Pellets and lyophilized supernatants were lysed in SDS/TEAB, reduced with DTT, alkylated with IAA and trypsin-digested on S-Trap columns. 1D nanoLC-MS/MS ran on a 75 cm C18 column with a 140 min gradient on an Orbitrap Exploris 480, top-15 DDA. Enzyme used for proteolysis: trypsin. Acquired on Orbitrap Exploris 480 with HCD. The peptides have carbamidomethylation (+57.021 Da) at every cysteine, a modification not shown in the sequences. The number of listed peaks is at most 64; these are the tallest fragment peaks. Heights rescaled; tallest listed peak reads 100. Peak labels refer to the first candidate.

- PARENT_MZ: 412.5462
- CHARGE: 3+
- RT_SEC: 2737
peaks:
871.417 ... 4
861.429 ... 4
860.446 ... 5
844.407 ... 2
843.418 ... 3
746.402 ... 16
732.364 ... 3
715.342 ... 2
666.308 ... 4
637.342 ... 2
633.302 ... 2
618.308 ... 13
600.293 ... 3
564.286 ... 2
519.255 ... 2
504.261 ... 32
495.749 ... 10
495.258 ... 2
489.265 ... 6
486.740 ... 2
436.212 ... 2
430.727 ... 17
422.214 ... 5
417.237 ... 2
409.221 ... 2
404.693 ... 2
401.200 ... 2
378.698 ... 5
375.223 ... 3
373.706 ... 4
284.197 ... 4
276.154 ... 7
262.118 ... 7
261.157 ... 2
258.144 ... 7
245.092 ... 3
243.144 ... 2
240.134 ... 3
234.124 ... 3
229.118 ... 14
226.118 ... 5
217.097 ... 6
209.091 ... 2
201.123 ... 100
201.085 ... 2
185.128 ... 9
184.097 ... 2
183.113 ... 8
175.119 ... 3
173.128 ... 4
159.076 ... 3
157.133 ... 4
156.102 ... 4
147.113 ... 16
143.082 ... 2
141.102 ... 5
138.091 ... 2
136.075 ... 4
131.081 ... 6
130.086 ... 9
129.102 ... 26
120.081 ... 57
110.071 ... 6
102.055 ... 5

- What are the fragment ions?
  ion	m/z
y1 +K	147.113
y2 +E	276.154
y3 +V	375.223
y4 +N	489.265
y5 +E	618.308
y6 +K	746.402
y6^2+	373.706
y7 +N	860.446
y7^2+	430.727
y8^2+ +F	504.261
b2 +DL	229.118
y1-H2O	129.102
y1-NH3	130.086
y2-H2O	258.144
y5-H2O	600.293
y7-NH3	843.418
y7-NH3^2+	422.214
y8-H2O^2+	495.258
y8-NH3^2+	495.749
a2	201.123
int FN-CO	234.124
int NK	243.144
int FN	262.118
int FNKE	519.255
Imm-E	102.055
Imm-F	120.081

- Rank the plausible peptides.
  DLFNKENVEK
Conf.: 99%
Next best: n/a

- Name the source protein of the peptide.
  DUF4923 domain-containing protein (BILFYP9_02085, A0A6N2UG31, Bacteroides intestinalis), residues 28 to 37; number of other genes with the same peptide: 5.

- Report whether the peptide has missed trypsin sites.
  The number of missed sites is 1: after K5.

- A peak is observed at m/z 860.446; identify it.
  Peak m/z 860.446 -> y7: the last 7 residues (NKENVEK), charge 1+.